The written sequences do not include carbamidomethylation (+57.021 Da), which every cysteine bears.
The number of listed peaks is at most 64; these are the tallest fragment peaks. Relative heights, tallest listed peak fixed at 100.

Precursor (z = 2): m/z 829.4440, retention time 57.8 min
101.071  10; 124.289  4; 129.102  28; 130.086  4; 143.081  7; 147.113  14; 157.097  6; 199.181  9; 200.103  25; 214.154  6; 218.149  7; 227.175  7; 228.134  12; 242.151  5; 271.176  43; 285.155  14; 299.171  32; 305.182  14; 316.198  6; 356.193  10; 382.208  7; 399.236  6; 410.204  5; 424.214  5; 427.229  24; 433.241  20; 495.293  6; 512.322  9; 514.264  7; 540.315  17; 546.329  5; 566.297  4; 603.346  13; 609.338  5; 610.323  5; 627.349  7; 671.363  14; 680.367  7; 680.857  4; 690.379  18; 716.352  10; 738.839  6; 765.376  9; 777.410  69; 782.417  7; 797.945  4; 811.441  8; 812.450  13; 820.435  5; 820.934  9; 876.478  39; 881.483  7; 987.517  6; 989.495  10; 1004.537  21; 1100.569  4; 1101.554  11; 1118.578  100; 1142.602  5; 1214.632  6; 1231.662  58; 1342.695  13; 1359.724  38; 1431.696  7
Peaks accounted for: 147.11: y1 +K | 218.15: y2 +A | 305.18: y3 +S | 433.24: y5 +GA | 546.33: y6 +L | 603.35: y7 +G | 690.38: y8 +S | 777.41: y9 +S | 876.48: y10 +V | 1004.54: y11 +Q | 1118.58: y12 +N | 1231.66: y13 +I | 1359.72: y14 +Q | 680.37: y14^2+ | 143.08: b2 +AA | 200.10: b3 +G | 299.17: b4 +V | 427.23: b5 +Q | 540.32: b6 +I | 782.42: b8 +NQ | 881.48: b9 +V | 129.10: y1-H2O | 130.09: y1-NH3 | 987.52: y11-NH3 | 1100.57: y12-H2O | 1101.55: y12-NH3 | 1214.63: y13-NH3 | 1342.70: y14-NH3 | 671.36: y14-H2O^2+ | 410.20: b5-NH3 | 271.18: a4 | 399.24: a5 | 512.32: a6 | 820.44: parent-H2O^2+ | 820.93: parent-NH3^2+ | 157.10: int(GV) | 214.15: int(QI-CO) | 228.13: int(VQ) | 242.15: int(QI) | 285.16: int(GVQ) | 356.19: int(QIN) | 101.07: immonium Q
Putative peptide: AAGVQINQVSSGLGASAK (prob. 99%)
Modifications: none
Intensity explained: 84%
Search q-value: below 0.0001
Neutral mass: 1656.873 Da
Order not fixed by the main ion series: G14-A15

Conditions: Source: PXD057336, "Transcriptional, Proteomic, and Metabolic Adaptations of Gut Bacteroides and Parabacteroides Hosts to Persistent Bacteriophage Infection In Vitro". Enzyme: trypsin. Fragmentation by HCD; spectra measured on Orbitrap Exploris 480.